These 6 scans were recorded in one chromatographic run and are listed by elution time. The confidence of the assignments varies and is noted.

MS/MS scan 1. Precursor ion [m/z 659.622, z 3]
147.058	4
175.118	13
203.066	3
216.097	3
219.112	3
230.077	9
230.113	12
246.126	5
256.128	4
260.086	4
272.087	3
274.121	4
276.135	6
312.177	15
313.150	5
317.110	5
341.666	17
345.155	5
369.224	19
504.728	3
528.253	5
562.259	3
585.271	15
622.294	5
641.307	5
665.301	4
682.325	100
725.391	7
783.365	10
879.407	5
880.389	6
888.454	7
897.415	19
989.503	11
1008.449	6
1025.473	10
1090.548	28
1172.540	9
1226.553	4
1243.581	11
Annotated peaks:
y1 175.118
y2 312.177
y4 528.253
y5 585.271
y6 682.325
y6^2 341.666
y7 783.365
y8 897.415
y9 1025.473
y10 1172.540
y11 1243.581
y11^2 622.294
b3 230.077
b4 317.110
y6-17 665.301
y8-18 879.407
y8-17 880.389
y9-17 1008.449
y9-17^2 504.728
y11-17 1226.553
int(DS) 203.066
int(NT) 216.097
int(AF) 219.112
int(C[Propionamide]V-28) 246.126
int(TPG) 256.128
int(GDS) 260.086
int(C[Propionamide]V) 274.121
int(FQ) 276.135
int(NTP) 313.150
int(C[Propionamide]VA) 345.155
Best hit: GGDSGSC[Propionamide]VAFQNTPGSEHR - leaning, 70%

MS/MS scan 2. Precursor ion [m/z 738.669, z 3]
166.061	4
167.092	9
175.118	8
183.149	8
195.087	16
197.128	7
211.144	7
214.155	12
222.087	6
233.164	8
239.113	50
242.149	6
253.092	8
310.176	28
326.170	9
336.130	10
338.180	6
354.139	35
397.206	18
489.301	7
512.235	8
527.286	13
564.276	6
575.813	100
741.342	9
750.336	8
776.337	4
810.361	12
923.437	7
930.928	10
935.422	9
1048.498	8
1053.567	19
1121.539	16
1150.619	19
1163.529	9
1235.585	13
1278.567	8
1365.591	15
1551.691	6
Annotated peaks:
y2 310.176
y6 741.342
y8 935.422
y9 1048.498
y10 1163.529
y11 1278.567
y12 1365.591
y17^2 930.928
b2 239.113
b3 354.139
b5 564.276
b7 750.336
b3-18 336.130
int(DPL) 326.170
int(DPLA) 397.206
Best hit: THDPLADVSN[Deamidated]DLGHSTQDYK - confident, 98%
Bonds covered: 11 of 19 | Protein: RNA polymerase II elongation factor ELL (Ell, O08856)

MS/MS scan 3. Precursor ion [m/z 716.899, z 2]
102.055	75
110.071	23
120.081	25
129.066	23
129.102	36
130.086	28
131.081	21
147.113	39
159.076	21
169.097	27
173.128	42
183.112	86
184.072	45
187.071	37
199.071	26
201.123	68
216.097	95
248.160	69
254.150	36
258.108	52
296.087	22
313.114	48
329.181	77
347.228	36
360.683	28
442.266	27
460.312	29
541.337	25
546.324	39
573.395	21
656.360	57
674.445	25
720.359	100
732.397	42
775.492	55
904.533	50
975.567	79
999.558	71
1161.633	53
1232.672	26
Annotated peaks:
y1 147.113
y2 248.160
y3 347.228
y4 460.312
y5 573.395
y6 674.445
y7 775.492
y8 904.533
y9 975.567
y11 1161.633
y12 1232.672
b2 201.123
b4 329.181
y1-18 129.102
y1-17 130.086
b2-18 183.112
b3-18 254.150
a2 173.128
int(AG) 129.066
int(SA-28) 131.081
int(SA) 159.076
int(GE) 187.071
int(SAG) 216.097
int(AGE) 258.108
immonium E 102.055
Best hit: LSAGEAETTLLVTK - confident, 99%
Bonds covered: 12 of 13 | Protein: GATOR2 complex protein MIOS (Mios, Q8VE19)

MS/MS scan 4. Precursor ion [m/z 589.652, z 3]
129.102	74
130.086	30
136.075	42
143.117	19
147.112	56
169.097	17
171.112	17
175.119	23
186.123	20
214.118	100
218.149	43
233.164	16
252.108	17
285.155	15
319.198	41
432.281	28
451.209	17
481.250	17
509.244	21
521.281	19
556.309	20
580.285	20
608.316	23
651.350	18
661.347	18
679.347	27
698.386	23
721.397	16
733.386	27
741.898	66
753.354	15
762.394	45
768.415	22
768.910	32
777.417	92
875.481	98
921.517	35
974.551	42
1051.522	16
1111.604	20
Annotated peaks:
y1 147.112
y2 218.149
y3 319.198
y4 432.281
y6 661.347
y7 762.394
y8 875.481
y9 974.551
y10 1111.604
y10^2 556.309
y13^2 698.386
y14^2 741.898
y15^2 777.417
b3 214.118
b4 285.155
y1-18 129.102
y1-17 130.086
y14-17^2 733.386
y15-18^2 768.415
y15-17^2 768.910
a3 186.123
int(VA-28) 143.117
int(VA) 171.112
int(NH) 252.108
Best hit: GGVASGLNHVLTNDLTAK - confident, 99%
Bonds covered: 12 of 17 | Protein: Scinderin (Scin, Q60604)

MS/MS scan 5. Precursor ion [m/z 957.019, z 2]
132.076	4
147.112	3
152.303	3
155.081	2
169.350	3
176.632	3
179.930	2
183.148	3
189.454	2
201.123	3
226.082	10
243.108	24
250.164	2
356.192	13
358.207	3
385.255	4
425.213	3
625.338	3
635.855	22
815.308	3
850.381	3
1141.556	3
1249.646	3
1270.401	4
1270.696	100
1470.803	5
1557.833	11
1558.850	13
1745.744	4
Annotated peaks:
y3 385.255
y10 1270.696
y10^2 635.855
y12 1470.803
y13 1557.833
b2 243.108
b3 356.192
b2-17 226.082
b4-18 425.213
int(LS) 201.123
Best hit: NQLSSLPPYIC[Propionamide]QLPLR - doubtful, 35%

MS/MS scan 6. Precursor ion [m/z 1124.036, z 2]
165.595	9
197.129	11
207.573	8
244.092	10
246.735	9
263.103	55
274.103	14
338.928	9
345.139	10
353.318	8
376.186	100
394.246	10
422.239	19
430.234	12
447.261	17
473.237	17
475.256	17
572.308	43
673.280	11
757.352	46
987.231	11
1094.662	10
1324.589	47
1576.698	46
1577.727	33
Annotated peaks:
y6 673.280
y14 1576.698
b2 263.103
b3 376.186
b4 475.256
b5 572.308
a4 447.261
int(VP) 197.129
int(GDA) 244.092
int(TGD) 274.103
int(TGDA) 345.139
int(PPNL) 422.239
Best hit: FDLVPVPPNLYGDFFTGDAY - fairly confident, 90%
Bonds covered: 6 of 19

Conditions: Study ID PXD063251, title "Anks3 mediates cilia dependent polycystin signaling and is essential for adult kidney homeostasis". Sample species: Mus musculus. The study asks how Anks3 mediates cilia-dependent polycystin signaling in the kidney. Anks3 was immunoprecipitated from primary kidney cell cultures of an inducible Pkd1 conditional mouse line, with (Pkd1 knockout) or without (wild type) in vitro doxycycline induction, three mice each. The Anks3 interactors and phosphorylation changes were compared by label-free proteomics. Sample details: strain: Pkd1 flox/flox; Pax8rtTA; TetOCre; material: primary kidney cell culture; extract: anti-Anks3 immunoprecipitate, 75 kDa gel band. The digestion used trypsin. The experiment used Q Exactive Plus as its mass spectrometer.